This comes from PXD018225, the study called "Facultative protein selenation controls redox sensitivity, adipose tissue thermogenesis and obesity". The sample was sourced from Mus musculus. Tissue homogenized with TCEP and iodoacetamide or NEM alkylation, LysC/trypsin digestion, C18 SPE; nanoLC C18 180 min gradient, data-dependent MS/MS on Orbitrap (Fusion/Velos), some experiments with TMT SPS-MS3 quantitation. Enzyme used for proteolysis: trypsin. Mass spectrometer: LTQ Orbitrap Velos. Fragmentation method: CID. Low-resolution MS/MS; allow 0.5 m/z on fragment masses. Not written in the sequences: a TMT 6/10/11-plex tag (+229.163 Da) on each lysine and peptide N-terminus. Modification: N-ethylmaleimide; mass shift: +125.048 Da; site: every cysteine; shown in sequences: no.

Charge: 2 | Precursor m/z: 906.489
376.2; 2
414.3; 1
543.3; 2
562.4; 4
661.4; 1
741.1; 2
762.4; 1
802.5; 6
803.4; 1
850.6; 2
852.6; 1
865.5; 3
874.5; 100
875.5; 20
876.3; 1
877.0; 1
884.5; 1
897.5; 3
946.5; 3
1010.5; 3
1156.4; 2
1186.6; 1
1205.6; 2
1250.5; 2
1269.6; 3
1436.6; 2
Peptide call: ALESGDM(+15.99)TTVWK (confidence 0.90)
Elemental formula: C74[13C]8H132N16[15N]2O25S
Explained intensity: 17%
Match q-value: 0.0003
Species: Mus musculus
Observed mass: 1810.963 Da
Residues whose order the peaks leave open: A1-L2, S4-D6, M7-T8
Peak assignments:
ion	m/z
b6	802.5
y2	562.4
precursor-H2O(2+)	897.5
y9	1269.6
y6	1010.5
b3	543.3
b10	1250.5
b11	1436.6
b2	414.3
b6 isotope	803.4
y3	661.4
y4	762.4